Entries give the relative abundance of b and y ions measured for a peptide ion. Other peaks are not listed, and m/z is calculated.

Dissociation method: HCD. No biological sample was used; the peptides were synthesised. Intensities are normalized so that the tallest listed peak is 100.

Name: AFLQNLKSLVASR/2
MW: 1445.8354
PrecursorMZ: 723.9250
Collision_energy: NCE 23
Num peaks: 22
175.119 16 y1
219.113 26 b2
262.151 7 y2
332.197 21 b3
333.188 31 y3
432.257 18 y4
460.255 12 b4
494.301 6 y9^2+
545.341 18 y5
558.330 40 y10^2+
574.298 14 b5
614.872 100 y11^2+
632.373 72 y6
687.382 33 b6
760.468 68 y7
815.477 7 b7
873.552 23 y8
902.509 12 b8
987.595 40 y9
1015.594 6 b9
1114.662 14 b10
1115.653 40 y10

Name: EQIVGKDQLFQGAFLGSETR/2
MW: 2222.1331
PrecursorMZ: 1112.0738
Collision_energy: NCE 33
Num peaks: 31
175.119 11 y1
258.108 100 b2
276.167 29 y2
371.193 57 b3
405.209 6 y3
470.261 11 b4
492.241 9 y4
549.263 47 y5
655.377 3 b6
662.347 25 y6
663.346 3 y12^2+
770.404 15 b7
809.415 32 y7
848.936 13 y15^2+
877.447 38 y16^2+
880.452 17 y8
898.463 9 b8
926.981 27 y17^2+
937.474 73 y9
983.523 18 y18^2+
1011.547 8 b9
1065.532 46 y10
1158.615 2 b10
1212.601 80 y11
1286.674 3 b11
1325.685 31 y12
1453.743 27 y13
1568.770 34 y14
1696.865 5 y15
1753.887 15 y16
1852.955 5 y17

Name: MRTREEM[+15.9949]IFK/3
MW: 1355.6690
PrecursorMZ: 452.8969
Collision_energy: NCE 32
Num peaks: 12
147.113 49 y1
273.152 4 b4^2+
288.149 3 b2
294.181 20 y2
337.674 8 b5^2+
402.195 60 b6^2+
475.713 100 b7^2+
532.255 40 b8^2+
535.271 4 y8^2+
554.301 1 y4
605.789 20 b9^2+
674.340 2 b5

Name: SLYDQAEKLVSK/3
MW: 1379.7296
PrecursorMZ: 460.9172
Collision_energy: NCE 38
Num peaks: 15
147.113 44 y1
201.123 33 b2
234.145 100 y2
287.700 2 y5^2+
333.213 38 y3
387.740 4 y7^2+
446.297 37 y4
451.769 6 y8^2+
509.282 20 y9^2+
574.392 29 y5
590.814 13 y10^2+
703.435 27 y6
774.472 48 y7
902.531 13 y8
1017.557 18 y9

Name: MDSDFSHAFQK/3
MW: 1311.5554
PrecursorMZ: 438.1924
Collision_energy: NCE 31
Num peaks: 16
147.113 78 y1
247.075 47 b2
275.171 23 y2
315.672 26 y5^2+
334.107 3 b3
359.188 19 y6^2+
422.240 51 y3
432.722 54 y7^2+
490.235 28 y8^2+
493.277 79 y4
533.751 84 y9^2+
591.265 61 y10^2+
630.336 61 y5
717.368 100 y6
864.436 47 y7
979.463 19 y8

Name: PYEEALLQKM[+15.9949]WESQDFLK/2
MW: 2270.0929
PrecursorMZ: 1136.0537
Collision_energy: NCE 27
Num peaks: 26
390.166 24 b3
407.265 49 y3
519.209 45 b4
522.292 32 y4
590.246 77 b5
703.330 100 b6
737.383 62 y6
816.414 67 b7
866.425 37 y7
932.925 21 b15^2+
941.474 28 y15^2+
944.472 44 b8
1005.996 35 y16^2+
1006.459 42 b16^2+
1052.505 28 y8
1063.001 52 b17^2+
1072.567 29 b9
1087.527 35 y17^2+
1199.540 44 y9
1327.635 62 y10
1405.682 16 b11
1455.694 69 y11
1534.725 40 b12
1568.778 61 y12
1681.862 35 y13
1864.842 35 b15

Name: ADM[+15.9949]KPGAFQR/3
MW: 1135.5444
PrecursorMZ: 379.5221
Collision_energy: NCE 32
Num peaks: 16
175.119 15 y1
187.071 4 b2
225.627 2 y3^2+
289.656 1 y5^2+
303.178 8 y2
334.107 1 b3
338.182 9 y6^2+
402.230 6 y7^2+
450.246 9 y3
475.747 2 y8^2+
521.283 5 y4
533.261 1 y9^2+
578.305 15 y5
675.357 100 y6
687.313 1 b7
803.452 7 y7

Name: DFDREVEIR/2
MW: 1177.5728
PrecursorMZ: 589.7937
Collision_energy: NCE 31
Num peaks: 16
175.119 29 y1
263.103 6 b2
288.203 78 y2
378.130 3 b3
401.233 42 y6^2+
417.246 6 y3
446.196 1 b7^2+
458.746 4 y7^2+
516.314 9 y4
532.280 100 y8^2+
534.231 5 b4
645.357 11 y5
663.273 6 b5
762.342 8 b6
891.384 77 b7
1004.468 11 b8

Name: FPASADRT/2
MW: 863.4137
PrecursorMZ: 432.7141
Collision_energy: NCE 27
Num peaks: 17
120.066 1 y1
245.128 10 b2
275.135 1 y5^2+
276.167 2 y2
310.654 1 y6^2+
316.166 3 b3
359.180 100 y7^2+
373.185 1 b7^2+
391.194 2 y3
403.198 1 b4
462.231 5 y4
474.235 1 b5
549.263 25 y5
589.262 1 b6
620.300 50 y6
717.353 17 y7
745.363 1 b7

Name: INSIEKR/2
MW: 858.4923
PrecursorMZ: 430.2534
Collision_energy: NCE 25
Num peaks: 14
175.119 8 y1
228.134 29 b2
303.214 20 y2
315.166 10 b3
316.690 12 y5^2+
343.198 1 b6^2+
373.711 63 y6^2+
428.250 1 b4
432.257 18 y3
545.341 16 y4
557.293 2 b5
632.373 100 y5
685.388 1 b6
746.416 65 y6